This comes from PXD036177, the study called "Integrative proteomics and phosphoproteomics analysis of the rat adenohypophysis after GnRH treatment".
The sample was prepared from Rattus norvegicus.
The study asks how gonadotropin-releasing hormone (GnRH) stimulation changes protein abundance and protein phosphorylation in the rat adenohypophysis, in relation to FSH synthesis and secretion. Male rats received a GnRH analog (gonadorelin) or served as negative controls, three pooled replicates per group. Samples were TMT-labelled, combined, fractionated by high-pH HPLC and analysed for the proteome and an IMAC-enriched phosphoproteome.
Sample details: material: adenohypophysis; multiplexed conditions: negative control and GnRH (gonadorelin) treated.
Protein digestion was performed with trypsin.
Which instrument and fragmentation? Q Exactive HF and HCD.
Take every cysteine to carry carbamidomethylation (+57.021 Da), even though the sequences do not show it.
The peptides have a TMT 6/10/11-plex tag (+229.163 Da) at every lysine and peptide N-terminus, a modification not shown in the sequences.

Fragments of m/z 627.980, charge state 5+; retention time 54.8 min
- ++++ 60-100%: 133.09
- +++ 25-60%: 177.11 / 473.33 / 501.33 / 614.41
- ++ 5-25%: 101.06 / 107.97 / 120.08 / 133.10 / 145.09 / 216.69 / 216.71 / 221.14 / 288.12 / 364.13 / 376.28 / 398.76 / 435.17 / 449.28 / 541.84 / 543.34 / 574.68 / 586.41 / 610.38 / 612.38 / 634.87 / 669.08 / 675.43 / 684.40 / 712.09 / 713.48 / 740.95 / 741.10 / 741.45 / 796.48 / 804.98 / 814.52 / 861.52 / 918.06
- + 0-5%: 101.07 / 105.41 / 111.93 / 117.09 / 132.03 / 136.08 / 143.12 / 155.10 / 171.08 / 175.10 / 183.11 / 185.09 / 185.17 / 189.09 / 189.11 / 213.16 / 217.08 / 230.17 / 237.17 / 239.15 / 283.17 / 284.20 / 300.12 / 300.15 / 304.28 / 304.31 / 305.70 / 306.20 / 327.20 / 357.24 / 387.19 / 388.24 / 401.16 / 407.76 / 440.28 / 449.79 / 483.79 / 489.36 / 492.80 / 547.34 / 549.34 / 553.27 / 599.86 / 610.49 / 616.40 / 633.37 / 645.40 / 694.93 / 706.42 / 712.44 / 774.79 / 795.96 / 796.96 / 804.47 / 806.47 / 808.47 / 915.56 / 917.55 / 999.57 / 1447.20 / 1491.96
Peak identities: 376.28 -> y1 +K | 473.33 -> y2 +P | 237.17 -> y2 2+ | 610.38 -> y3 +H | 305.70 -> y3 2+ | 541.84 -> y5 2+ +KD | 634.87 -> y7 2+ +AD | 684.40 -> y8 2+ +V | 740.95 -> y9 2+ +L | 804.98 -> y10 2+ +Q | 861.52 -> y11 2+ +L | 574.68 -> y11 3+ | 918.06 -> y12 2+ +L | 612.38 -> y12 3+ | 645.40 -> y13 3+ +V | 669.08 -> y14 3+ +A | 712.09 -> y15 3+ +E | 741.10 -> y16 3+ +S | 774.79 -> y17 3+ +T | 808.47 -> y18 3+ +T | 388.24 -> b2 +TG | 501.33 -> b3 +I | 614.41 -> b4 +I | 713.48 -> b5 +V | 814.52 -> b6 +T | 915.56 -> b7 +T | 586.41 -> a4 | 171.08 -> internal TS-H2O | 185.17 -> internal IV-CO | 189.09 -> internal TS | 213.16 -> internal IV | 217.08 -> internal SE | 284.20 -> internal GII | 288.12 -> internal SEA | 300.15 -> internal EAV | 387.19 -> internal SEAV | 101.07 -> imm Q | 230.17 -> tag ion | 741.45 -> y9 2+ M+1
Suggested sequence: TGIIVTTSEAVLLQLVADKDHPK
Match probability: 0.99
Theoretical neutral mass: 3134.8523 Da | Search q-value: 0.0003 | Order not shown by the fragments: T1-G2, A17-D18, K19-D20